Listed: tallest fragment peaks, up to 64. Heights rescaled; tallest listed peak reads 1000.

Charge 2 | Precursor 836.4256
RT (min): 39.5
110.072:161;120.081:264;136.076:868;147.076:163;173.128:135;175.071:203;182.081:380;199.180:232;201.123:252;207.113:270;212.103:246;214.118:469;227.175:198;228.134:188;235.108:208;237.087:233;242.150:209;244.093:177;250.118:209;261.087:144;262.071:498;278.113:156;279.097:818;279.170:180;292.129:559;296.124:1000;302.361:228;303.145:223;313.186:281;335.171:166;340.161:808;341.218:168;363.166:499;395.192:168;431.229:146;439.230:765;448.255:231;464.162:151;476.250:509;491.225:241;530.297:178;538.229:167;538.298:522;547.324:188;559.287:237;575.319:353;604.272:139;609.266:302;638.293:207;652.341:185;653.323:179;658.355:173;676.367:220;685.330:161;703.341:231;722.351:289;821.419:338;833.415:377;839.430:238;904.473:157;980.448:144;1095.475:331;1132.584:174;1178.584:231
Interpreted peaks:
182.08	y1
296.12	y2
395.19	y3
833.42	y7
235.11	b2
292.13	b3
363.17	b4
476.25	b5
575.32	b6
676.37	b7
839.43	b8
1178.58	b11
278.11	y2-H2O
279.10	y2-NH3
658.36	b7-H2O
821.42	b8-H2O
207.11	a2
335.17	a4
448.26	a5
547.32	a6
242.15	internal GAL
313.19	internal VVN
340.16	internal PNQ
341.22	internal GALV
439.23	internal PNQV
538.30	internal PNQVV
652.34	internal PNQVVN
136.08	imm(Y)
Top hit: AYGALVTYPNQVVNY
Confidence in the match: high
Runners-up: -
Chemical formula: C78H114N18O23
Precursor error: +3.7 ppm
Matched intensity: 58%
Bonds covered: 11 of 14
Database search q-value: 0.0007
Species: Legionella pneumophila
Peptide ends: one end was not made by the enzyme
Order taken from the database: A1-Y2, P9-Q11

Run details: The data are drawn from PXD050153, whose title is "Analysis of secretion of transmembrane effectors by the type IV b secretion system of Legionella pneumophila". The sample was obtained from Legionella pneumophila. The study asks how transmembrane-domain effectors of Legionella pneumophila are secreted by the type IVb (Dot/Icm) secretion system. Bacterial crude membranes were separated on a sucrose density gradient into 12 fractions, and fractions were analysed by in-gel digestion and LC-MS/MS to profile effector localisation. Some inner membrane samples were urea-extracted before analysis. Cleavage enzyme: trypsin. How were the spectra acquired? On Q Exactive, using HCD.